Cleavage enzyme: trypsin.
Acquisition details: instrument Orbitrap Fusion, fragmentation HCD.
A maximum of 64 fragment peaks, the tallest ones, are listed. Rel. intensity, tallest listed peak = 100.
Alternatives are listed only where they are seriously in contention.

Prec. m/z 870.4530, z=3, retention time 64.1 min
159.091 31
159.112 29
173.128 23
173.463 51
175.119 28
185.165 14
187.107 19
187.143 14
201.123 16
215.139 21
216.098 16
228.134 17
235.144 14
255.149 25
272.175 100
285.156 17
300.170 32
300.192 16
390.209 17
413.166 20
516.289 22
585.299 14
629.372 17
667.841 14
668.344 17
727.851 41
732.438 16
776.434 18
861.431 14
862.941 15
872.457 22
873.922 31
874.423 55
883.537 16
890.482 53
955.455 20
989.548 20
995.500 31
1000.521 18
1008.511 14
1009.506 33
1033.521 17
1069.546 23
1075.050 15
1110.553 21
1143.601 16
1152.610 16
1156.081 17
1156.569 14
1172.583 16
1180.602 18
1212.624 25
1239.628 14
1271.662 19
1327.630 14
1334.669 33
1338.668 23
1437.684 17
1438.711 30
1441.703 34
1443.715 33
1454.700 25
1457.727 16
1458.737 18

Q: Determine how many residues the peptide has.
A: Peptide length = 22 residues.

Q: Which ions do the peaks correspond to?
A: 175.119 (y1), 516.289 (y4), 629.372 (y5), 776.434 (y6), 890.482 (y7), 989.548 (y8), 1152.610 (y9), 1338.668 (y11), 187.107 (b2), 300.192 (b3), 732.438 (b6), 1143.601 (b10), 1271.662 (b11), 1457.727 (b13), 1008.511 (y17-H2O++), 159.112 (a2), 1458.737 (b13 isotope)

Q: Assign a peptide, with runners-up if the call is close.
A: SVIYLRPENAQGEYVNFLNVQR 0.99